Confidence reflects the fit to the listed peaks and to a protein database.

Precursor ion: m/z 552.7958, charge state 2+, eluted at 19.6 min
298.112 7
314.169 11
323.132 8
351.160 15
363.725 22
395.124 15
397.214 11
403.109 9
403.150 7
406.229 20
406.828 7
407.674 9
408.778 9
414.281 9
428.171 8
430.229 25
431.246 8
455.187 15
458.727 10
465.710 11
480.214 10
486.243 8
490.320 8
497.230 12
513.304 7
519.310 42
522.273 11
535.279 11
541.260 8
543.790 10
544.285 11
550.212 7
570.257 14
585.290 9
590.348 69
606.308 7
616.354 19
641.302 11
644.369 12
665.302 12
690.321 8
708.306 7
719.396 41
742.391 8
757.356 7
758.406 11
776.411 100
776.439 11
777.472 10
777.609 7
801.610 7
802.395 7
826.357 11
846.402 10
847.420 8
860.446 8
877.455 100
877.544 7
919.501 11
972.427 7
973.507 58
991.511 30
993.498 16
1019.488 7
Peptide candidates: {"INTGEAISTAK": 0.99}
Modifications: none; Elemental formula: C46H81N13O18; Calculated mass: 1103.5823 Da; Matched intensity: 53%; Bonds covered: 7 of 10; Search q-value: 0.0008; From protein: Flagellin FljJ (fljJ, P02969); Protein positions: 32-42; Organism: Caulobacter vibrioides; Stretches of unproven order: S8-K11
Ion assignments:
406.229 → y4
519.310 → y5
590.348 → y6
719.396 → y7
776.411 → y8
877.455 → y9
991.511 → y10
758.406 → y8-H2O
860.446 → y9-NH3
430.229 → y9-H2O++
973.507 → y10-H2O
497.230 → b5-H2O
543.790 → parent-H2O++
544.285 → parent-NH3++
314.169 → internal EAI

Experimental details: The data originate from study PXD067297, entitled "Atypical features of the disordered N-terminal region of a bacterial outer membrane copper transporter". The sample was taken from Caulobacter vibrioides NA1000. Sample details: strain: NA1000; medium: PYE. The peptides come from proteins digested with trypsin. The mass spectrometer was timsTOF Pro.